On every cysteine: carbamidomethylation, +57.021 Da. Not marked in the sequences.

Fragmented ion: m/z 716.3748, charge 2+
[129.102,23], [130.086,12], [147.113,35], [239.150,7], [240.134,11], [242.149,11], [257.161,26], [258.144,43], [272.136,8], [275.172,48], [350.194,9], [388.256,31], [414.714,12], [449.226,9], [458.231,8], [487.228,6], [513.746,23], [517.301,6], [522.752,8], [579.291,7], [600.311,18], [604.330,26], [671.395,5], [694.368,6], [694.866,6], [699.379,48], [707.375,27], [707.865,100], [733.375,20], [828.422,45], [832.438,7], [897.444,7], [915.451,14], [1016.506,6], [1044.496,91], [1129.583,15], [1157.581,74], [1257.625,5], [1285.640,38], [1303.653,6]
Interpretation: RDTNLVESEIQK - near certain
PTMs: none | Precursor error: -1.0 ppm
Fragment ions:
[129.102,23] <y1-H2O>, [130.086,12] <y1-NH3>, [147.113,35] <y1>, [239.150,7] <n/a>, [240.134,11] <n/a>, [242.149,11] <internal IQ>, [257.161,26] <y2-H2O>, [258.144,43] <y2-NH3>, [272.136,8] <b2>, [275.172,48] <y2>, [350.194,9] <b6(2+)>, [388.256,31] <y3>, [414.714,12] <b7(2+)>, [449.226,9] <b8-H2O(2+)>, [458.231,8] <b8(2+)>, [487.228,6] <b4>, [513.746,23] <b9-H2O(2+)>, [517.301,6] <y4>, [522.752,8] <b9(2+)>, [579.291,7] <b10(2+)>, [600.311,18] <b5>, [604.330,26] <y5>, [671.395,5] <n/a>, [694.368,6] <n/a>, [694.866,6] <n/a>, [699.379,48] <b6>, [707.375,27] <precursor-H2O(2+)>, [707.865,100] <precursor-NH3(2+)>, [733.375,20] <y6>, [828.422,45] <b7>, [832.438,7] <y7>, [897.444,7] <b8-H2O>, [915.451,14] <b8>, [1016.506,6] <a9>, [1044.496,91] <b9>, [1129.583,15] <a10>, [1157.581,74] <b10>, [1257.625,5] <y11-H2O>, [1285.640,38] <b11>, [1303.653,6] <n/a>

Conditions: Experimental condition: run type: standard. Peptides were fragmented with HCD. No biological sample was used; the peptides were synthesised.